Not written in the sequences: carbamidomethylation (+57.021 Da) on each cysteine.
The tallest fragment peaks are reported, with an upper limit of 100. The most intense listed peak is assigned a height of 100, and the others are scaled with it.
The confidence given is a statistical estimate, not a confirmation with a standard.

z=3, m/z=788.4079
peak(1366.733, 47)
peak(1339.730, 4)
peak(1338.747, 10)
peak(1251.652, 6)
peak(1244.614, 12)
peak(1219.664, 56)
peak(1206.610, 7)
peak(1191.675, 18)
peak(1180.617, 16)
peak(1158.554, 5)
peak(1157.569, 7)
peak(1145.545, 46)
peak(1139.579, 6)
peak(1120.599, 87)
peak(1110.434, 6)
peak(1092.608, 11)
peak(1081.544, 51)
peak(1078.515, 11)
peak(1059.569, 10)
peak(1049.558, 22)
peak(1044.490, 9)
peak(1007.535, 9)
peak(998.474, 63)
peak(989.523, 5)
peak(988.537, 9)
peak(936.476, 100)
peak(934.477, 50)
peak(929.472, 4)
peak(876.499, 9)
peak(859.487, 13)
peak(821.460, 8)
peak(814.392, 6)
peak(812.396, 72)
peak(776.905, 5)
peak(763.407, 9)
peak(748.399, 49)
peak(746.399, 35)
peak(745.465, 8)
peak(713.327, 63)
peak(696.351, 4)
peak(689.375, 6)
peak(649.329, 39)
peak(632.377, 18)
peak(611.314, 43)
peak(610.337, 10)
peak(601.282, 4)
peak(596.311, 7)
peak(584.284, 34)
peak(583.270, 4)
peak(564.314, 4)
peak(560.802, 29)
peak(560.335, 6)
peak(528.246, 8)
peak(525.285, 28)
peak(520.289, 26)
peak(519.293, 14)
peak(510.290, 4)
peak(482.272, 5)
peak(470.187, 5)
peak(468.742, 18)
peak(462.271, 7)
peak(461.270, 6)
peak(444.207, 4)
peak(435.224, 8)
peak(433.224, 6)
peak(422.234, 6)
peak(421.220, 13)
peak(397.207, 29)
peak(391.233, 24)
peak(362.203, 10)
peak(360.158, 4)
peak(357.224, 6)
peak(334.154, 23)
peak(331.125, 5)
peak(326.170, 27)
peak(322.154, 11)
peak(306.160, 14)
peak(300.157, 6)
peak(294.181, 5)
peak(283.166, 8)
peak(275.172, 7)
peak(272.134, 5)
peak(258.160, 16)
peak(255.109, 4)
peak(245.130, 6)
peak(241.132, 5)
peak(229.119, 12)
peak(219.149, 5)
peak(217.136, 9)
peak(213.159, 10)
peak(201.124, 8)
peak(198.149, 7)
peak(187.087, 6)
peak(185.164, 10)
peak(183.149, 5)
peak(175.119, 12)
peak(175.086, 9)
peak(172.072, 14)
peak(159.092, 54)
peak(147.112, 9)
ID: ESGDVLLSGADIFAELGEVVSGAK
Estimated confidence: strong, 90%
PTMs: none
Elemental formula: C103H167N25O38
Calculated monoisotopic mass: 2362.1904 Da
Intensity explained: 9%
Bonds covered: 14 of 23
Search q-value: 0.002
Protein match: Ketimine reductase mu-crystallin (Crym, Q9QYU4)
Protein's organism: Rattus norvegicus
Neutral mass: 2362.202 Da
Order not shown by the fragments: E1-L6, L7-A10, G22-A23
Peak assignments:
y1: 147.11
y2-NH3: 201.12
y3: 275.17
y4: 362.20
y5: 461.27
b5-H2O: 470.19
y6: 560.34
b6-H2O: 583.27
b6: 601.28
y7: 689.38
b7-H2O: 696.35
y8: 746.40
y9: 859.49
b10: 929.47
y10: 988.54
b11: 1044.49
y11: 1059.57
b12-H2O: 1139.58
b12: 1157.57

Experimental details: The sample was obtained from Rattus norvegicus. Sample details: strain: Sprague-Dawley; material: liver; treatment: disulfiram; dose: 100 mg/kg body weight; medium: standard diet; time: 12 weeks. Proteins were digested with trypsin. Precursors were fragmented using HCD; instrument: Q Exactive.